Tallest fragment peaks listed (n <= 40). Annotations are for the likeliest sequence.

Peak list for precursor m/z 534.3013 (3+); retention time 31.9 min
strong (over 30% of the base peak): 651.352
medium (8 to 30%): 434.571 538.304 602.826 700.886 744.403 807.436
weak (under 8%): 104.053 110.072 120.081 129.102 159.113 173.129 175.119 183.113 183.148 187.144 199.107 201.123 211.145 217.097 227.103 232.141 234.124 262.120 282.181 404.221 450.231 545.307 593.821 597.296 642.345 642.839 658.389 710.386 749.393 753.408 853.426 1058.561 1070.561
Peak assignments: immonium F 120.081 | a2 173.129 | y1 175.119 | b2-H2O 183.113 | int. PE-CO 199.107 | b2 201.123 | int. PE 227.103 | y2 232.141 | b3-H2O 282.181 | y11³⁺ 434.571 | y9²⁺ 538.304 | y5 545.307 | y10-H2O²⁺ 593.821 | y10²⁺ 602.826 | y11-H2O²⁺ 642.345 | y11-NH3²⁺ 642.839 | y11²⁺ 651.352 | y6 658.389 | y12²⁺ 700.886 | y13²⁺ 744.403
Sequence: LSVPEFNRLALEGR
Probability: 0.99
Could also be: none
Elemental formula: C71H117N21O21 | Theoretical neutral mass: 1599.8733 Da | Error: +5.5 ppm | Intensity explained: 77% | Bonds covered: 9 of 13 | Protein: ATP-dependent zinc metalloprotease FtsH (ftsH, B2UMY1) | Protein positions: 153-166 | Residues whose order the peaks leave open: F6-R8, A10-E12
Likely co-fragmented peptide: NFPLFTSSR, charge 2, m/z 534.78; its peaks: b2 262.120 | y4 450.231 | y5 597.296 | y6 710.386 | y7 807.436

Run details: Sample species: Akkermansia muciniphila ATCC BAA-835. Recorded for this sample: strain: MucT (ATCC BAA-835); material: cells; medium: basal medium; treatment: vehicle control; time: 21 h. Enzymatic digestion was performed using trypsin. Measured on Orbitrap Exploris 480 (HCD).